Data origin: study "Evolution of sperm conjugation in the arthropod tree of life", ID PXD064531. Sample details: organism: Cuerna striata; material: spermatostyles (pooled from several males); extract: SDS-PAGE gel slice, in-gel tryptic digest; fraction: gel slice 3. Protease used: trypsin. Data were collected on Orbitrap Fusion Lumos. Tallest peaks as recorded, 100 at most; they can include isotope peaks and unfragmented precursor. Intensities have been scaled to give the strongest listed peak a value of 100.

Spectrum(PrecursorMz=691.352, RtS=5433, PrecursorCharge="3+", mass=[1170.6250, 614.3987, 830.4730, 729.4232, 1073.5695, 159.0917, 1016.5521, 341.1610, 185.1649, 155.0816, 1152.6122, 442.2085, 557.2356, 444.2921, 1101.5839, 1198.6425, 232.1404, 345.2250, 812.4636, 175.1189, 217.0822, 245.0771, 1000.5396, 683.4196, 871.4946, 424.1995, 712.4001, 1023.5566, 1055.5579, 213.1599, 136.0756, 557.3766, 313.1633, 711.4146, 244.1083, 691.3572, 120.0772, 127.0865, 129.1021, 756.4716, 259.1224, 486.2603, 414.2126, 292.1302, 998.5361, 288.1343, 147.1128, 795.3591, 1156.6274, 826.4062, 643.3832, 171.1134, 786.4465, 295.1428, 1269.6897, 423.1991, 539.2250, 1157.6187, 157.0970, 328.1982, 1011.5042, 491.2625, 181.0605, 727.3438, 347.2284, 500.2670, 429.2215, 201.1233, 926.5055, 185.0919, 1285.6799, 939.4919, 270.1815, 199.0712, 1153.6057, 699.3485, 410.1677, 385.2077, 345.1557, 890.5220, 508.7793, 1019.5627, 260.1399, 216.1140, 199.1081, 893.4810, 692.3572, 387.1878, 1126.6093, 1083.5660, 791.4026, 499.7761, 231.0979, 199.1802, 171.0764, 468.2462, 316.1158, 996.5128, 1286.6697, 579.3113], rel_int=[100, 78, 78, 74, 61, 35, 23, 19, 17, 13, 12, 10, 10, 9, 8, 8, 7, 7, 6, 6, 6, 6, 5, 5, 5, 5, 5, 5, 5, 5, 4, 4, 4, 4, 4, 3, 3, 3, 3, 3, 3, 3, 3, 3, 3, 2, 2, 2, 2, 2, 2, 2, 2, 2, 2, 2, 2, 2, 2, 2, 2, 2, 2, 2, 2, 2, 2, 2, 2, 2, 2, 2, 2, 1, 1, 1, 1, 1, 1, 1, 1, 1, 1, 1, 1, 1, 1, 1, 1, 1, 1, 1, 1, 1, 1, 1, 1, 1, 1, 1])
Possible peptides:
1. DEAETELKHELSTLESLK (0.90)
Mods: none
Elemental formula: C88H146N22O35
Calculated monoisotopic mass: 2071.0321 Da
Matched intensity: 4%
Cleavages seen: 7 of 17
Observed mass: 2071.034 Da
Matched peaks:
y1: 147.1128
y3: 347.2284
y8: 890.5220
y9: 1019.5627
y10: 1156.6274
b2: 245.0771
b3: 316.1158
y1-H2O: 129.1021
a2: 217.0822
prec^3: 691.3572